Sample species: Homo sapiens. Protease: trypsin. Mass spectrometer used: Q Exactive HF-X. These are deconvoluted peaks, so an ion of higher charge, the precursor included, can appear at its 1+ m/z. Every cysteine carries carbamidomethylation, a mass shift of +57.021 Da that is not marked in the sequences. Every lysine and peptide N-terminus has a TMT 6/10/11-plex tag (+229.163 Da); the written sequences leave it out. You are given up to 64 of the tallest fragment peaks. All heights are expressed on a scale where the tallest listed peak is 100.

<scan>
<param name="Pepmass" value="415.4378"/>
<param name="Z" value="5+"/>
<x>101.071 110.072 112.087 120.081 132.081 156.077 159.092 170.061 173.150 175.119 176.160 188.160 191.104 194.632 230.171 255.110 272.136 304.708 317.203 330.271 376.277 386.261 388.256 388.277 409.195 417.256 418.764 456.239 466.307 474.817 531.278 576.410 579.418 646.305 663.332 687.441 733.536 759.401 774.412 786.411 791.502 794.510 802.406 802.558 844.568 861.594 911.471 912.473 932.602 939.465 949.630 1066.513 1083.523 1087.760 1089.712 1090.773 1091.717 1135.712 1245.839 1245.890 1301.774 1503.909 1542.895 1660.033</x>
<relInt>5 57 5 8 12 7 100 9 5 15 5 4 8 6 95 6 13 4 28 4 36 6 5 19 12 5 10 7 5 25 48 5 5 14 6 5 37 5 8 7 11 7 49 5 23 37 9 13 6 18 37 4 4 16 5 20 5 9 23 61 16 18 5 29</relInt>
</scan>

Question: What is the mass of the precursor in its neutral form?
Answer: M = (m/z − 1.00728) × 5 = 2072.153 Da.

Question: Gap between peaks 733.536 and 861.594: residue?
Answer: Gap: 128.058 | Match: glutamine (Q) | Residue mass: 128.059

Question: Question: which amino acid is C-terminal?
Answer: Lysine (K).

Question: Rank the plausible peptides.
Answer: WDDRHWSQKK
Posterior probability: 99%

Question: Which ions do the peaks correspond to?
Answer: 101.071 [immonium Q], 110.072 [immonium H], 112.087 [immonium R-NH3], 159.092 [immonium W], 230.171 [whole tag], 272.136 [internal DR], 376.277 [y1], 388.256 [a1], 409.195 [internal DRH], 466.307 [y4-NH3++], 474.817 [y4++], 531.278 [b2], 646.305 [b3], 733.536 [y2], 774.412 [a4], 802.406 [b4], 844.568 [y3-NH3], 861.594 [y3], 911.471 [a5], 939.465 [b5], 1542.895 [y8]

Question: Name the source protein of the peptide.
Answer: Probable ATP-dependent RNA helicase DDX23 (DDX23, Q9BUQ8), residues 352 to 361.

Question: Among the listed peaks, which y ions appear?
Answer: y1, y2, y3, y4 and y8.

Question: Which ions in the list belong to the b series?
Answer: b2, b3, b4 and b5.